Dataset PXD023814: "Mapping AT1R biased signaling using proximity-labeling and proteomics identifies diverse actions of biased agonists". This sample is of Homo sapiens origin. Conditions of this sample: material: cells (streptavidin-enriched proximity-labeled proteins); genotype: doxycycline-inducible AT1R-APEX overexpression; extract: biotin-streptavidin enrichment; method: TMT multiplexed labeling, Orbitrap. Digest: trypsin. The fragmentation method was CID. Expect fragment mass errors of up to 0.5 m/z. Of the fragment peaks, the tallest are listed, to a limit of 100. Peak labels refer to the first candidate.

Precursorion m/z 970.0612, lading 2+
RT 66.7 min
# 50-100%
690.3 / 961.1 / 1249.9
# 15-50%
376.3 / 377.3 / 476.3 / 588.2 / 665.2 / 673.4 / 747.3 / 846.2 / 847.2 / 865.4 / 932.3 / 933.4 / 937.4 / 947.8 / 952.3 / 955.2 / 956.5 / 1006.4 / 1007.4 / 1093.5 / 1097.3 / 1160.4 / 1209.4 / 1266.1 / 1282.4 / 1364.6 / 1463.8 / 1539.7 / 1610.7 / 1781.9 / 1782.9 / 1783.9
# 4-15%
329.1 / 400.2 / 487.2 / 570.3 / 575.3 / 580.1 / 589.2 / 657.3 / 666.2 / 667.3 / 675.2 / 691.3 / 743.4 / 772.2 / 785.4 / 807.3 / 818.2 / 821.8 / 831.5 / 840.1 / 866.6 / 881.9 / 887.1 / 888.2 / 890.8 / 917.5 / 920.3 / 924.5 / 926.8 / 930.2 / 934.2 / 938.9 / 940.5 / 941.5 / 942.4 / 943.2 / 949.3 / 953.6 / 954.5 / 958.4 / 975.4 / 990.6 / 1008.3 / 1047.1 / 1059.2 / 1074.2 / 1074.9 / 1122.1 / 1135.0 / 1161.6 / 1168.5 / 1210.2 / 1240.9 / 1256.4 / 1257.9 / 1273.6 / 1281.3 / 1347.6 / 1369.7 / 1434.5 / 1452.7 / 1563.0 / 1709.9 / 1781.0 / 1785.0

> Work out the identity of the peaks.
376.3 -> y1 | 665.2 -> y4 | 865.4 -> y6 | 1093.5 -> y8 | 1249.9 -> y10 | 1364.6 -> y11 | 1463.8 -> y12 | 1563.0 -> y13 | 476.3 -> b2 | 575.3 -> b3 | 690.3 -> b4 | 747.3 -> b5 | 975.4 -> b7 | 961.1 -> precursor-H2O 2+ | 666.2 -> y4 isotope | 691.3 -> b4 isotope

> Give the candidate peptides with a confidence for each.
[TMT6plex]-FVVDGVEVSITTSK[TMT6plex]
Est. probability: 99%